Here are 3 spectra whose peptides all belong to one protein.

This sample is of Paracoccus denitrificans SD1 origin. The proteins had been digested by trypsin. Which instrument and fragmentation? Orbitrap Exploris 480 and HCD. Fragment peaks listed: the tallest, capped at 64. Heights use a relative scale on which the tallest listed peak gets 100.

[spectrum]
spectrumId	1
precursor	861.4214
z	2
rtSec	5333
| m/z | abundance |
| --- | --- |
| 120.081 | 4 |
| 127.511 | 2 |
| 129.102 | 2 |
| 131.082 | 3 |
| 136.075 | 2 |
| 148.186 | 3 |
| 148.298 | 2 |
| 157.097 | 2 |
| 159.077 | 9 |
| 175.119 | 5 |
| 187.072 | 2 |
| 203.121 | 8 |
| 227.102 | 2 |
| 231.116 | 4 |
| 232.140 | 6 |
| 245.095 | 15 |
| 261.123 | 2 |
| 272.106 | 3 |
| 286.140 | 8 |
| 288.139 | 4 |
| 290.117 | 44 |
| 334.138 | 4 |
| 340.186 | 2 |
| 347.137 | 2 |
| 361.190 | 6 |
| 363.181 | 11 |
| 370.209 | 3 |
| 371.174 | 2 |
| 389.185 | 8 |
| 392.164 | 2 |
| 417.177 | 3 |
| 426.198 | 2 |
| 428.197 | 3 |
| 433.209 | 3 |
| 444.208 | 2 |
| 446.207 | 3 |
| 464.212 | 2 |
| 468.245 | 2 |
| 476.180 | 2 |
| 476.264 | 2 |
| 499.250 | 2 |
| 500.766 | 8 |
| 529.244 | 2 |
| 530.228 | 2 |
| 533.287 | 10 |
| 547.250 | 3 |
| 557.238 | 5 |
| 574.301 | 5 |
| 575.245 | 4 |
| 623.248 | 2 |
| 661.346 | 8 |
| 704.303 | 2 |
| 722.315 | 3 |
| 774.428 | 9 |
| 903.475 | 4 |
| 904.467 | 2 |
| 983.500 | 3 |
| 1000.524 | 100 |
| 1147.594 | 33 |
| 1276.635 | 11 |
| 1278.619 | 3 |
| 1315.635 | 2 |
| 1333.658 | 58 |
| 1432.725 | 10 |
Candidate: SAMVGEFPELQGIMGR - firm, 99%
Explained peaks:
| m/z | ion |
|---|---|
| 120.08 | imm. F |
| 129.10 | internal-VG-CO |
| 131.08 | a2 |
| 157.10 | internal-VG |
| 159.08 | b2 |
| 175.12 | y1 |
| 187.07 | internal-GE |
| 203.12 | internal-MV-CO |
| 227.10 | internal-PE |
| 231.12 | internal-MV |
| 232.14 | y2 |
| 272.11 | b3-H2O |
| 286.14 | internal-VGE |
| 288.14 | internal-MVG |
| 290.12 | b3 |
| 334.14 | internal-GEF |
| 340.19 | internal-PEL |
| 361.19 | a4 |
| 363.18 | y3 |
| 371.17 | b4-H2O |
| 389.19 | b4 |
| 417.18 | internal-MVGE |
| 428.20 | b5-H2O |
| 433.21 | internal-VGEF |
| 446.21 | b5 |
| 468.25 | internal-PELQ |
| 476.26 | y4 |
| 500.77 | y9^2 |
| 533.29 | y5 |
| 547.25 | a6 |
| 557.24 | b6-H2O |
| 574.30 | y10^2 |
| 575.25 | b6 |
| 661.35 | y6 |
| 704.30 | b7-H2O |
| 722.32 | b7 |
| 774.43 | y7 |
| 903.48 | y8 |
| 983.50 | y9-NH3 |
| 1000.52 | y9 |
| 1147.59 | y10 |
| 1276.64 | y11 |
| 1315.64 | y12-H2O |
| 1333.66 | y12 |
| 1432.73 | y13 |

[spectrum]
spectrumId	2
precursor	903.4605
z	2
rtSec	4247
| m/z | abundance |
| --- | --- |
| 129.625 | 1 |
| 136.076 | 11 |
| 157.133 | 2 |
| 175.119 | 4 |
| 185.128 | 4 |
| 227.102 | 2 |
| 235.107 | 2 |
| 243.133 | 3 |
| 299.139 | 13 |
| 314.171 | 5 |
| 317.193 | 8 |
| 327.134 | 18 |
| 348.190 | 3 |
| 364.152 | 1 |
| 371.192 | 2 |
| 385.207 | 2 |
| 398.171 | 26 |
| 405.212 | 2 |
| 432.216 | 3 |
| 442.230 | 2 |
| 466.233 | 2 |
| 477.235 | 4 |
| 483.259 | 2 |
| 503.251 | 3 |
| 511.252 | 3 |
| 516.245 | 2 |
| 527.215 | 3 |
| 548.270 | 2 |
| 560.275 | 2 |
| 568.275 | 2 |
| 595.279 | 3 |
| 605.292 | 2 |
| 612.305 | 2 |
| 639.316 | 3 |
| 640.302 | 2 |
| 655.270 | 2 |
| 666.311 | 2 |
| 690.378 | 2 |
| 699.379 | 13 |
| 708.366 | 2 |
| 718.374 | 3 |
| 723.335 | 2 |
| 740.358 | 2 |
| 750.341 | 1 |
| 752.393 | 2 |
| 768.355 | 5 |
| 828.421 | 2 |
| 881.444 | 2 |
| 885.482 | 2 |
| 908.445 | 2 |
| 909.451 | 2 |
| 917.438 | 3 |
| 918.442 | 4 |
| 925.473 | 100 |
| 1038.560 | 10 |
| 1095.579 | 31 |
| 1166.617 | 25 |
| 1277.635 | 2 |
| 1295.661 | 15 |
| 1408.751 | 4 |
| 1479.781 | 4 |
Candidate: YYALEAGLPEPVADAAR - firm, 99%
Explained peaks:
| m/z | ion |
|---|---|
| 136.08 | imm. Y |
| 157.13 | internal-AL-CO |
| 175.12 | y1 |
| 185.13 | internal-AL |
| 227.10 | internal-PE |
| 235.11 | internal-YA |
| 243.13 | internal-LE |
| 299.14 | a2 |
| 314.17 | internal-ALE |
| 317.19 | y3 |
| 327.13 | b2 |
| 348.19 | internal-YAL |
| 371.19 | internal-LEAG |
| 385.21 | internal-ALEA |
| 398.17 | b3 |
| 432.22 | y4 |
| 477.24 | internal-YALE |
| 483.26 | a4 |
| 511.25 | b4 |
| 612.31 | a5 |
| 640.30 | b5 |
| 699.38 | y7 |
| 740.36 | a7 |
| 750.34 | b7-H2O |
| 768.36 | b7 |
| 828.42 | y8 |
| 881.44 | b8 |
| 908.45 | y9-NH3 |
| 909.45 | y9-NH3 iso1 |
| 925.47 | y9 |
| 1038.56 | y10 |
| 1095.58 | y11 |
| 1166.62 | y12 |
| 1295.66 | y13 |
| 1408.75 | y14 |
| 1479.78 | y15 |

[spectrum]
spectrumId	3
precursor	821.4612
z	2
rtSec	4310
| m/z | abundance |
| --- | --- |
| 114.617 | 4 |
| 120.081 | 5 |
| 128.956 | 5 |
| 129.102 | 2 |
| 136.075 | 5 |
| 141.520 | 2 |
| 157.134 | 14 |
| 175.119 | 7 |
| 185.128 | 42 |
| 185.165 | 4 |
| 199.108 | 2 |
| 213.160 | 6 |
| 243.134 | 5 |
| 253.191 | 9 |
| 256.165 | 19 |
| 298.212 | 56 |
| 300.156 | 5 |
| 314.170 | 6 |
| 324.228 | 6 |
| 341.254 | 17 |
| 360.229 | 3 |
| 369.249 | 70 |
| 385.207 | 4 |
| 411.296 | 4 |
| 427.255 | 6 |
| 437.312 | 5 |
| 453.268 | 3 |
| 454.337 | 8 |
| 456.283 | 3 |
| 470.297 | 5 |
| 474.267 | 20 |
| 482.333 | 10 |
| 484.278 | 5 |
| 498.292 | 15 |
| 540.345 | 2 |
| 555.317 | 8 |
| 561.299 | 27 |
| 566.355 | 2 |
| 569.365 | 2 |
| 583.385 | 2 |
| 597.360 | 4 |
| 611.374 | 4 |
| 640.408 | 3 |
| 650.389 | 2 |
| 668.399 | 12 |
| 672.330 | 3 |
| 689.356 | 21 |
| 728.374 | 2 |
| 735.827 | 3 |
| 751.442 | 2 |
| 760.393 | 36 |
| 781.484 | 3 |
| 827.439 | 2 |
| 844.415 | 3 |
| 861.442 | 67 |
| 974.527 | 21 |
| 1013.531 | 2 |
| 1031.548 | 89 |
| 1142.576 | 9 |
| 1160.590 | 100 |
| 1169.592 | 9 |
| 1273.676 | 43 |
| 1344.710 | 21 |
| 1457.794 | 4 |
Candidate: LALAIEGLTAQSPTTR - firm, 99%
Explained peaks:
| m/z | ion |
|---|---|
| 157.13 | a2 |
| 175.12 | y1 |
| 185.13 | b2 |
| 199.11 | internal-PT |
| 243.13 | internal-IE |
| 256.17 | internal-ALA |
| 298.21 | b3 |
| 300.16 | internal-IEG |
| 314.17 | internal-AIE |
| 341.25 | a4 |
| 369.25 | b4 |
| 427.26 | internal-LAIE |
| 454.34 | a5 |
| 474.27 | y4 |
| 482.33 | b5 |
| 561.30 | y5 |
| 583.39 | a6 |
| 611.37 | b6 |
| 650.39 | b7-H2O |
| 668.40 | b7 |
| 672.33 | y6-NH3 |
| 689.36 | y6 |
| 760.39 | y7 |
| 781.48 | b8 |
| 844.42 | y8-NH3 |
| 861.44 | y8 |
| 974.53 | y9 |
| 1013.53 | y10-H2O |
| 1031.55 | y10 |
| 1142.58 | y11-H2O |
| 1160.59 | y11 |
| 1273.68 | y12 |
| 1344.71 | y13 |
| 1457.79 | y14 |

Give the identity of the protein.
Glycine--tRNA ligase beta subunit (glyS, A1AZF8).

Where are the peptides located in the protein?
LALAIEGLTAQSPTTR (52-67), SAMVGEFPELQGIMGR (397-412), YYALEAGLPEPVADAAR (413-429).

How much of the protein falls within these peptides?
They cover 7% of the protein, 49 of its 685 residues.